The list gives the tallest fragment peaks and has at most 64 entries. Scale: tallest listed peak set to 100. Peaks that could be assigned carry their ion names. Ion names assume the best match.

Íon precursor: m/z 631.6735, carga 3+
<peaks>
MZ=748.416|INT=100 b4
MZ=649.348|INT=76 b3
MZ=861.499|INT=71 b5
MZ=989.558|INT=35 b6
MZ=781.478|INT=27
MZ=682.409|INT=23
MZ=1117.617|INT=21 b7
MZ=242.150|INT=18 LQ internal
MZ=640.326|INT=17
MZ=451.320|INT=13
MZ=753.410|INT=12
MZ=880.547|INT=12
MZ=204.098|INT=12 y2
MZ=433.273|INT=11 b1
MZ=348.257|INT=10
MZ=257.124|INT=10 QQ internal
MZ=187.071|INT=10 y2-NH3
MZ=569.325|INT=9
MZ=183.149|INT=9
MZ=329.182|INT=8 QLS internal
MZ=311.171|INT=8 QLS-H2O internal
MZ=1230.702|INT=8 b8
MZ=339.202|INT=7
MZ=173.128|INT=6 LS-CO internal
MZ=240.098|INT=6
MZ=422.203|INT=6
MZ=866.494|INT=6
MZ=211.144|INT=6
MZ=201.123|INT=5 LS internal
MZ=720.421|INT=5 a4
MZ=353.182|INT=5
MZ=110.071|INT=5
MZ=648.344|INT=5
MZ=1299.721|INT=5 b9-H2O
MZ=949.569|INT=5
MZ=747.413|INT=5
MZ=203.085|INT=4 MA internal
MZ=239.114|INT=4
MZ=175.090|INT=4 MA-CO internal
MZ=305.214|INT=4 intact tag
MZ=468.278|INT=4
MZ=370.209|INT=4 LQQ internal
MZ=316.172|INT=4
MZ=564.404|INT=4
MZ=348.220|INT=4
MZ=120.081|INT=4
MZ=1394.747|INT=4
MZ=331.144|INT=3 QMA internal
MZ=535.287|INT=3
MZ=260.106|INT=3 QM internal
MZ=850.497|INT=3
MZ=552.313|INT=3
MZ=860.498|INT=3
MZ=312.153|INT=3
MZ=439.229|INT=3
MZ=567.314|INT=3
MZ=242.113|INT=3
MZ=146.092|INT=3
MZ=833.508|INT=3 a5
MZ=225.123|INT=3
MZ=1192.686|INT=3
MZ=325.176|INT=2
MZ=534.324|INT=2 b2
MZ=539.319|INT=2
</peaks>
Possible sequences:
- [TMTpro]-QTDVLQQLSIQMAN (0.99)
Monoisotopic mass: 1891.9998 Da | Precursor mass error: -0.6 ppm | Bond coverage: 9 of 13 | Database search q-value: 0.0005 | Termini: one end was not made by the enzyme | Order not fixed by the main ion series: S9-M12, A13-N14

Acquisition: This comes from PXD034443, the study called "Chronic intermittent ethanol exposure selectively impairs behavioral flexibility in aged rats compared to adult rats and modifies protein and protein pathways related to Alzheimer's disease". The sample is from Rattus norvegicus. The sample: material: hippocampus; time: aged (70 weeks old at start); tmt mix: ethanol gavage and water gavage rats; fraction: 4. Protein cleavage by trypsin. Acquisition instrument: Q Exactive HF.